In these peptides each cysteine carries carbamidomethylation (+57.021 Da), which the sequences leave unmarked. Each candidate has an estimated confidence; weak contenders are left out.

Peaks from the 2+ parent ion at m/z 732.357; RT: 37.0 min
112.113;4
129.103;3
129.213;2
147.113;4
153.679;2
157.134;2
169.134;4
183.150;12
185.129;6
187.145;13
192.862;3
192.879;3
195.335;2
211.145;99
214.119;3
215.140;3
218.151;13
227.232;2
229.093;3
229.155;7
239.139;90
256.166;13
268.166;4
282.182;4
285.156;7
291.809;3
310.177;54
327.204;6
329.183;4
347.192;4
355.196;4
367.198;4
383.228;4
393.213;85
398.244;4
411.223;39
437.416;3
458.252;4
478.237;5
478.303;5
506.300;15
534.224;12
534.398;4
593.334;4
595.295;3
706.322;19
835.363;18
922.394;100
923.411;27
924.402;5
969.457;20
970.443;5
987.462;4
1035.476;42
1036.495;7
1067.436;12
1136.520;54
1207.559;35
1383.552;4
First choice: (ac)-TLATLSENNMEAK
Est. probability: 99%
PTMs: acetylation on the N-terminus
Chemical formula: C60H102N16O24S
Explained intensity: 58%
Protein: Large ribosomal subunit protein mL46 (MRPL46, Q9H2W6)
Residues: 191-203
Measured neutral mass: 1462.699 Da
Residues the ladder does not order: T1-L2
What each peak is: 129.103 (y1-H2O), 147.113 (y1), 157.134 (internal-LA-CO), 185.129 (internal-LA), 187.145 (internal-TL-CO), 215.140 (internal-TL), 218.151 (y2), 229.093 (internal-NN), 229.155 (a2), 239.139 (b2-H2O), 310.177 (b3-H2O), 329.183 (y3-H2O), 347.192 (y3), 411.223 (b4-H2O), 478.237 (y4), 706.322 (y6), 835.363 (y7), 922.394 (y8), 969.457 (b9-NH3), 1035.476 (y9), 1136.520 (y10), 1207.559 (y11)

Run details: Sample species: Homo sapiens. Protease: trypsin. Fragmentation | HCD.